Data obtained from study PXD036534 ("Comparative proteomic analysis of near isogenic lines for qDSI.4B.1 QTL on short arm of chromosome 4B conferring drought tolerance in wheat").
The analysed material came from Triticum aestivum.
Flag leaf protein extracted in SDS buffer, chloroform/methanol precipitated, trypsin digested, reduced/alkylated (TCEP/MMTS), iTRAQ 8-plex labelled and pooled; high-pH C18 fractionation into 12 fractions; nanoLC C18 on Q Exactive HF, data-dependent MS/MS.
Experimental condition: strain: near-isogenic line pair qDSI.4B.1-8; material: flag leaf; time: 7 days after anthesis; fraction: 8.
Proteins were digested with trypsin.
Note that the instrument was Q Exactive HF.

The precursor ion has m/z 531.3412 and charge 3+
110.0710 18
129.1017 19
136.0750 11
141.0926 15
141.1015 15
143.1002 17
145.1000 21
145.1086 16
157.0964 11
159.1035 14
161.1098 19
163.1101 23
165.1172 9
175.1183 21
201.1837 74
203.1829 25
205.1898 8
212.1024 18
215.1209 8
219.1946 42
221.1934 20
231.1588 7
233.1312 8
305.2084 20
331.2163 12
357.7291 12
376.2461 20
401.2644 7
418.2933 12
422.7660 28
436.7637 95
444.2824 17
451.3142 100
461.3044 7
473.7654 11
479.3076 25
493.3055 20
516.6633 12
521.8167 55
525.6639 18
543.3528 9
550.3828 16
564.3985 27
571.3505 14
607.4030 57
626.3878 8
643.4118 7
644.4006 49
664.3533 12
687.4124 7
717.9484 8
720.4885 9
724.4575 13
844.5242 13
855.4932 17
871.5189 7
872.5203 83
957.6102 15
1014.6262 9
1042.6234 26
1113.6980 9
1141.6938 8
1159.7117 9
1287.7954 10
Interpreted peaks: y1 (451.3142); b5(2+) (436.7637); b5 (872.5203); y3 (607.4030); b7(2+) (521.8167); b3-17 (644.4006); b7 (1042.6234); b6(2+) (493.3055); whole tag (305.2084); int GV-28 (129.1017); parent-17(3+) (525.6639); int PN (212.1024); b5-17 (855.4932); y2 (550.3828); b8(2+) (571.3505); a5 (844.5242); b3(2+) (331.2163); int GV (157.0964); y4 (720.4885); b2-17 (543.3528); a8 (1113.6980); y7-18 (1014.6262); b8 (1141.6938); b1(2+) (231.1588); b3-18 (643.4118)
Top hit: [iTRAQ8plex]-RVTPNIGVK[iTRAQ8plex]
Assignment confidence: firm
Mods: an iTRAQ 8-plex tag on the N-terminus and an iTRAQ 8-plex tag on K9
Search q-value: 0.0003
Precursor neutral mass: 1591.002 Da
Order not shown by the fragments: V2-T3, P4-N5